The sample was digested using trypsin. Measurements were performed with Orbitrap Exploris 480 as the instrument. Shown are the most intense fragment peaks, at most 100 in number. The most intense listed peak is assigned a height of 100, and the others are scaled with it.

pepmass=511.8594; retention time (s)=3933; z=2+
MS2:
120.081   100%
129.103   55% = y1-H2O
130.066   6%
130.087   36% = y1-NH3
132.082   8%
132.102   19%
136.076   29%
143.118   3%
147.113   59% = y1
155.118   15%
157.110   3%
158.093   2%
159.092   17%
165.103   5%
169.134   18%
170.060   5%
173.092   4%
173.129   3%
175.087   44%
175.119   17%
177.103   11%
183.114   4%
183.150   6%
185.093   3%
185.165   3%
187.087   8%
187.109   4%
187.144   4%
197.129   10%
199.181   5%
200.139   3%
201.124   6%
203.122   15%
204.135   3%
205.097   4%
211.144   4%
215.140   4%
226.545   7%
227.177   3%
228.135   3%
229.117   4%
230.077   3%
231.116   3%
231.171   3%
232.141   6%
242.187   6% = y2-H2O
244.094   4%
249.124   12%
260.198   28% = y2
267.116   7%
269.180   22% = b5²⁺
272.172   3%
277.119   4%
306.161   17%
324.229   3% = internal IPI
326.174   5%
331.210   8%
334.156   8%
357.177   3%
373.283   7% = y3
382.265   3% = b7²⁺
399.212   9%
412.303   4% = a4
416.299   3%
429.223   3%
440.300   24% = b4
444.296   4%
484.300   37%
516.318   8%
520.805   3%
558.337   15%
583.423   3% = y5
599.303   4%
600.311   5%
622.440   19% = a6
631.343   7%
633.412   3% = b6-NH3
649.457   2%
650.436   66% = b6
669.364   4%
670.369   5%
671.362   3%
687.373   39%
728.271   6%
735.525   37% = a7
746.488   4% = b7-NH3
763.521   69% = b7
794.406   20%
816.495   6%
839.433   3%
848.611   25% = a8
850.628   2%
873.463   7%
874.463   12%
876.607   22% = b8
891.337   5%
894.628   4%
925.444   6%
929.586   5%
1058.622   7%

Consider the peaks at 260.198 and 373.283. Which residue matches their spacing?
A difference of 113.085 is observed; it matches leucine or isoleucine (L/I), residue mass 113.084.

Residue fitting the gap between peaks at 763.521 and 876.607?
The gap equals 113.086 and corresponds to leucine or isoleucine (L/I), which has a residue mass of 113.084.

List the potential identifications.
1) RLGIPILLK (95%)
Likely co-fragmented peptide: FWENIVGR (2+), giving y1 (175.119); y2 (232.141); y3 (331.210); b2 (334.156); y4 (444.296); y5 (558.337); y7 (873.463)